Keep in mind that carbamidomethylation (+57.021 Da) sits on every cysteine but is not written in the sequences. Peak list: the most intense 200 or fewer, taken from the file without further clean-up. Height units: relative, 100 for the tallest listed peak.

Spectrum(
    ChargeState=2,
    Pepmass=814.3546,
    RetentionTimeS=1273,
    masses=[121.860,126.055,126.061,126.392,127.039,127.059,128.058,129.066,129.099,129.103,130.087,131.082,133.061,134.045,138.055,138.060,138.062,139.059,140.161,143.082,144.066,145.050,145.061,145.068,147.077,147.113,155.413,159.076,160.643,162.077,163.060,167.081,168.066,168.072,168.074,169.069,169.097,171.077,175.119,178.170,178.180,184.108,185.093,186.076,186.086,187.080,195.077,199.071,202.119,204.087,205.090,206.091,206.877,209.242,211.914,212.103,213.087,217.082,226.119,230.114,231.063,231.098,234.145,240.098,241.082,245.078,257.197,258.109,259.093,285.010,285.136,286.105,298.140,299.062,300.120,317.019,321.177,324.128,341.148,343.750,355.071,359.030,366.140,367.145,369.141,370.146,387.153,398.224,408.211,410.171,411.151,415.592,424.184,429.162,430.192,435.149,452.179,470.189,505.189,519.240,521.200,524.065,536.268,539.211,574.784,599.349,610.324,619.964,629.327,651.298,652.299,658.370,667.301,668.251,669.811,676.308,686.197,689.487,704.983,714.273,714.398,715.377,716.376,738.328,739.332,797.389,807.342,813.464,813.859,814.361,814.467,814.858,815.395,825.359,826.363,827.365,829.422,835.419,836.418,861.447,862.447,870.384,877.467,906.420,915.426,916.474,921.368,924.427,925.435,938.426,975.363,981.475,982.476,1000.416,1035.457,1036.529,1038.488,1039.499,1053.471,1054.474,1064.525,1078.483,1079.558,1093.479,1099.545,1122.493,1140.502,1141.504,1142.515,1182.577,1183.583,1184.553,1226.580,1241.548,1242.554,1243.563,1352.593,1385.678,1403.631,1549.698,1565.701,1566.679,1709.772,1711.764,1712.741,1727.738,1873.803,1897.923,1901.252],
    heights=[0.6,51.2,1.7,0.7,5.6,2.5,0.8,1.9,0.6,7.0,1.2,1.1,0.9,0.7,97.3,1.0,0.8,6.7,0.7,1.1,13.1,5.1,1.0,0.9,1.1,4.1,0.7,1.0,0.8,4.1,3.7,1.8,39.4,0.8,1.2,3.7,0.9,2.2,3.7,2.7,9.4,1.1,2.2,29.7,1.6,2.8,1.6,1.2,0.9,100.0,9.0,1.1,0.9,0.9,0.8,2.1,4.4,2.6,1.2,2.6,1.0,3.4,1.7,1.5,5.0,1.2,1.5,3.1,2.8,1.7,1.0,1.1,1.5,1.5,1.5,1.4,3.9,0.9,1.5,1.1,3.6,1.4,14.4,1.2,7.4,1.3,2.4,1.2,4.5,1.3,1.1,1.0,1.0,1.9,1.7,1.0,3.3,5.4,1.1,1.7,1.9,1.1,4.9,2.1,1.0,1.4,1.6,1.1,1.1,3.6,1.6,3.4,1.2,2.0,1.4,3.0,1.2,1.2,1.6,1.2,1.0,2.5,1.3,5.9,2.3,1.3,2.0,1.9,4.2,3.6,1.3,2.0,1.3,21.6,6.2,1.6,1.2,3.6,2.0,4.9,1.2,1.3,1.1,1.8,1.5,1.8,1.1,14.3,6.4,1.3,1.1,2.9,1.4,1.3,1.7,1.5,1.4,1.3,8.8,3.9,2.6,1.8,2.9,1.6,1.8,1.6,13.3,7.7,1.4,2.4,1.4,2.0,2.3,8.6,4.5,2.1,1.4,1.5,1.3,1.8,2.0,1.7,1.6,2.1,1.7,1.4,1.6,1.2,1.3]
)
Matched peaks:
y1: 147.113
y2: 234.145
y3: 321.177
y4: 408.211
y5: 536.268
y6: 651.298
y7: 738.328
y8: 825.359
y9: 924.427
y10: 1053.471
y11: 1140.502
y12: 1241.548
b2: 259.093
b3: 387.153
y1-H2O: 129.103
y1-NH3: 130.087
y5-NH3: 519.240
y8-H2O: 807.342
y9-H2O: 906.420
y10-H2O: 1035.457
y11-H2O: 1122.493
y13-NH3: 1352.593
y13-H2O++: 676.308
b2-H2O: 241.082
b3-H2O: 369.141
b4-H2O: 470.189
a2: 231.098
b3-H2O iso1: 370.146
y6 iso1: 652.299
y7 iso1: 739.332
y8 iso1: 826.363
y8 iso2: 827.365
y9 iso1: 925.435
y10 iso1: 1054.474
y11 iso1: 1141.504
y11 iso2: 1142.515
y12 iso1: 1242.554
y12 iso2: 1243.563
Top hit: EEQTSEVSSN[+0.9840]QSSSK (prob. 95%)
Formula: C62H102N18O33
Calculated mass: 1626.6857 Da
Mass error: +5.5 ppm
Matched intensity: 23%
Backbone bonds with an ion: 13 of 14
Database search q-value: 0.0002
Protein: Trafficking protein particle complex subunit 12 (Trappc12, Q8K2L8)
Location: 183-197
Order not shown by the fragments: none

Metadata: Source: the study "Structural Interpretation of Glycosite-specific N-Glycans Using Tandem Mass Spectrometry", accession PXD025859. Conditions of this sample: organism: Mus musculus; material: brain; treatment: sialidase. Protein cleavage by trypsin. Recorded with HCD fragmentation (instrument: Orbitrap Fusion Lumos).